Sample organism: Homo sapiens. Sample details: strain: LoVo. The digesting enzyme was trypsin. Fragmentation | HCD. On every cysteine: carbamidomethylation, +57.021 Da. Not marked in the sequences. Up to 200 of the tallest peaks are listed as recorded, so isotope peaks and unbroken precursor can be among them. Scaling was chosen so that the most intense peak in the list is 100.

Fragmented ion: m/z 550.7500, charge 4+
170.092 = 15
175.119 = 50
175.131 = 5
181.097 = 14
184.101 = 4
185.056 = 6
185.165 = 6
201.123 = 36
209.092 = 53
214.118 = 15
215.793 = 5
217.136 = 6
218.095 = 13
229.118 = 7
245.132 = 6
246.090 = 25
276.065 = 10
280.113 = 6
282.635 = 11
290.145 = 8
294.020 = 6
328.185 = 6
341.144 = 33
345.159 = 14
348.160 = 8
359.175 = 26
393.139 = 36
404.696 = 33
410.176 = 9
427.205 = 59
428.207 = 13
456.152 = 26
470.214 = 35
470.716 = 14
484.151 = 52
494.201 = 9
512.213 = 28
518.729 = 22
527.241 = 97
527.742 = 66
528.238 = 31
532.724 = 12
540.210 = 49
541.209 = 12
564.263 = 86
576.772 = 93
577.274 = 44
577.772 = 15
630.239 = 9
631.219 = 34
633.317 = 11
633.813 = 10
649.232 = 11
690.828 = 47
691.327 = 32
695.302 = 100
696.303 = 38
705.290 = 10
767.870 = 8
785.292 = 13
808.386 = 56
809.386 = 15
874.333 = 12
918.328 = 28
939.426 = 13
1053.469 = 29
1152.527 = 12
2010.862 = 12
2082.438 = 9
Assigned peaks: 695.302 = y5+, 527.241 = y8++, 576.772 = y9++, 564.263 = y4+, 527.742 = y8++ isotope, 427.205 = y3+, 808.386 = y6+, 175.119 = y1+, 690.828 = y11++, 577.274 = y9++ isotope, 696.303 = y5+ isotope, 201.123 = int DI-CO, 470.214 = y7++, 404.696 = y6++, 691.327 = y11++ isotope, 528.238 = y8++ 2nd isotope, 1053.469 = y8+, 918.328 = b7-NH3+, 359.175 = int NML, 246.090 = int NM, 518.729 = y8-NH3++, 214.118 = int VN, 577.772 = y9++ 2nd isotope, 809.386 = y6+ isotope, 470.716 = y7++ isotope, 345.159 = int VNM, 218.095 = int NM-CO, 428.207 = y3+ isotope, 939.426 = y7+, 1152.527 = y9+, 282.635 = y4++, 633.317 = y10++, 276.065 = int DC, 633.813 = y10++ isotope, 410.176 = y3-NH3+, 290.145 = y2+, 229.118 = int DI, 328.185 = int DIV, 217.136 = int ML-CO, 245.132 = int ML
ID: [Carbamyl]-EPDCFKDIVNMLMHHDR
Conf.: confident
Other possibilities: none found
PTMs: carbamylation on the N-terminus; Precursor error: +2.2 ppm; Matched intensity: 71%; Backbone bonds with an ion: 11 of 16